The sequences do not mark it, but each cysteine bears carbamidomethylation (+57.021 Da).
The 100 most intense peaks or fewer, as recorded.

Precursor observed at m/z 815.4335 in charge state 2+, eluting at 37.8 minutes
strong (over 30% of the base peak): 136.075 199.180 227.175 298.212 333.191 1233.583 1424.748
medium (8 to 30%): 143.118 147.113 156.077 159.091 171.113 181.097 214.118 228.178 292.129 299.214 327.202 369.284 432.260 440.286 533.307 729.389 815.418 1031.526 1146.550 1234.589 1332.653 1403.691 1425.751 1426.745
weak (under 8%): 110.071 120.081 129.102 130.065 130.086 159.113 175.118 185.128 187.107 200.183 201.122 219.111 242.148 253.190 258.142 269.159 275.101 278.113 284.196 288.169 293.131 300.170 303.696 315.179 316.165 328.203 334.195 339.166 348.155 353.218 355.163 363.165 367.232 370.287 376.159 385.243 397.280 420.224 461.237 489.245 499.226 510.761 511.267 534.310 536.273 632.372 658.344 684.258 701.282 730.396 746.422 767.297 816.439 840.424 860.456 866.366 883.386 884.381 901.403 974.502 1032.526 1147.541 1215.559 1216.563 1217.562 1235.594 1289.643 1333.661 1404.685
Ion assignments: 147.11 = y1+ | 333.19 = y2+ | 432.26 = y3+ | 533.31 = y4+ | 632.37 = y5+ | 746.42 = y6+ | 860.46 = y7+ | 974.50 = y8+ | 1031.53 = y9+ | 1146.55 = y10+ | 1233.58 = y11+ | 1332.65 = y12+ | 1403.69 = y13+ | 227.18 = b2+ | 298.21 = b3+ | 397.28 = b4+ | 129.10 = y1-H2O+ | 130.09 = y1-NH3+ | 315.18 = y2-H2O+ | 316.17 = y2-NH3+ | 729.39 = y6-NH3+ | 1216.56 = y11-NH3+ | 199.18 = a2+ | 369.28 = a4+ | 143.12 = AV-CO internal | 159.11 = VS-CO internal | 171.11 = AV internal | 185.13 = LA internal | 187.11 = VS internal | 201.12 = VT internal | 214.12 = NV internal | 258.14 = AVS internal | 284.20 = LAV internal | 159.09 = W immonium | 200.18 = a2+ M+1 | 228.18 = b2+ M+1 | 299.21 = b3+ M+1 | 334.20 = y2+ M+1 | 370.29 = a4+ M+1 | 534.31 = y4+ M+1 | 730.40 = y6-NH3+ M+1 | 1032.53 = y9+ M+1 | 1217.56 = y11-NH3+ M+1 | 1234.59 = y11+ M+1 | 1235.59 = y11+ M+2 | 1333.66 = y12+ M+1 | 1404.69 = y13+ M+1
Peptide call: LLAVSDGNNNVTVWK (0.99)
Monoisotopic mass: 1628.8522 Da
Cleavages seen: 13 of 14

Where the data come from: Biological source: Arabidopsis thaliana. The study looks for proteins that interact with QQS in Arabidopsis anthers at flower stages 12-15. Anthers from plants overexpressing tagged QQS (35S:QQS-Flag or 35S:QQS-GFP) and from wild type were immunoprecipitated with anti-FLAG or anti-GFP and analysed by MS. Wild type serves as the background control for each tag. The sample: material: anthers; time: flower stage 12-15; genotype: QQS overexpression (35S:QQS-Flag); extract: anti-FLAG immunoprecipitation. Digestion protease: trypsin. Data were collected with HCD fragmentation on LTQ.